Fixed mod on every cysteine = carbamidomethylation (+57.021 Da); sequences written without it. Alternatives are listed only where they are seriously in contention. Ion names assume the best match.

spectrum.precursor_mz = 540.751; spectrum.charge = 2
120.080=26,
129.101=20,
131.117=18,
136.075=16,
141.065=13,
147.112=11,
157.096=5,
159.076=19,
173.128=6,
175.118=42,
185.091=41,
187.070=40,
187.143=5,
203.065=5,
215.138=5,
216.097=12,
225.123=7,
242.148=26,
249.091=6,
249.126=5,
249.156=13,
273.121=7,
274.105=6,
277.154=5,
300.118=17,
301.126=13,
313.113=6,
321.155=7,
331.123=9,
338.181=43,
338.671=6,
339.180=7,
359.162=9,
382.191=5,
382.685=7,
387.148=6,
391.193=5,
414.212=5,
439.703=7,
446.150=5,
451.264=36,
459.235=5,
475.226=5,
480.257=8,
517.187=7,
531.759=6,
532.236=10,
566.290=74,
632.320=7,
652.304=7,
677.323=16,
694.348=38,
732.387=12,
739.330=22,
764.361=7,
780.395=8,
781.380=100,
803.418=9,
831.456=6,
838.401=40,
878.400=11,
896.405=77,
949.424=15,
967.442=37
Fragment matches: y1 +R 175.118, y2 +Y 338.181, y3 +I 451.264, y4 +D 566.290, y5 +Q 694.348, y6 +S 781.380, y6^2+ 391.193, y7 +D 896.405, y8 +A 967.442, b2 +[Acetyl]-AA 185.091, b3 +D 300.118, b4 +S 387.148, y2-NH3 321.155, y5-NH3 677.323, y5-H2O^2+ 338.671, y6-H2O^2+ 382.191, y7-H2O 878.400, y7-H2O^2+ 439.703, y8-H2O 949.424, a2 157.096, p-NH3^2+ 532.236, internal AD-CO 159.076, internal AD 187.070, internal DS 203.065, internal SQ 216.097, internal IY 277.154, internal DSQ-H2O 313.113, internal DSQ 331.123, internal DSQD 446.150, Imm-Y 136.075
Best hit: [Acetyl]-AADSQDIYR, probability 0.99
Modified residues: acetylation on the N-terminus
Elemental formula: C45H69N13O18
Monoisotopic mass: 1079.4884 Da
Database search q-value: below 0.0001
Protein match: Zinc finger protein ZPR1 homolog (W03F9.1, O16999)
Protein's organism: Caenorhabditis elegans

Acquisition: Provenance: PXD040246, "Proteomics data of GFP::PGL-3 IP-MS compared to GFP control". Organism(s): Caenorhabditis elegans. The sample: material: embryos; treatment: heat stress (26 °C); extract: GFP-Trap immunoprecipitation. The enzyme used for digestion was trypsin. Instrument and fragmentation method: Orbitrap Exploris 480, HCD.